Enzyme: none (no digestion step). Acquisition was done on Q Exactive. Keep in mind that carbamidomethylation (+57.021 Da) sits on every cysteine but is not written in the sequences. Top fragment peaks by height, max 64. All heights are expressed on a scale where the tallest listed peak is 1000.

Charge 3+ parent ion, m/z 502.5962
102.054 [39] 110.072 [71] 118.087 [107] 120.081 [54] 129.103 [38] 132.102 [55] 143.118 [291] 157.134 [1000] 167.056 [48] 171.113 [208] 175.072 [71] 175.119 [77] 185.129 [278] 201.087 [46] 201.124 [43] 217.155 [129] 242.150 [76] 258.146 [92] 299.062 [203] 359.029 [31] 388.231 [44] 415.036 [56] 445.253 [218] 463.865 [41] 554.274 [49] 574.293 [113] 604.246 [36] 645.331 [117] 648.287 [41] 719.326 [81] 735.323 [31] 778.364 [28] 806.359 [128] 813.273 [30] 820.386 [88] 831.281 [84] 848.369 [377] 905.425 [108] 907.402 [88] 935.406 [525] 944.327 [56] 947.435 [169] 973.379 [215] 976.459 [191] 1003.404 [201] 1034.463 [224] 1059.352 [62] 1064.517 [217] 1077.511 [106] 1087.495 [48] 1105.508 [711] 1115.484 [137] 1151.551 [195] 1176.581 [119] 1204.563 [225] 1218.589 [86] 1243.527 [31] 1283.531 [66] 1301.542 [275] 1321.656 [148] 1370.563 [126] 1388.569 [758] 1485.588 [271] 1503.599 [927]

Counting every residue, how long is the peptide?
It contains 14 residues.

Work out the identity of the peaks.
102.054 (Imm-E), 110.072 (Imm-H), 118.087 (y1+), 120.081 (Imm-F), 157.134 (a2+), 185.129 (b2+), 217.155 (y2+), 242.150 (b3+), 258.146 (internal-GIS), 648.287 (internal-PFHEH), 719.326 (internal-PFHEHA), 1064.517 (y9+), 1151.551 (y10+), 1321.656 (y12+)

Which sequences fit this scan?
{"ALGISPFHEHAEVV": "confident"}

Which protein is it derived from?
Transthyretin (TTR, P02766), residues 101 to 114.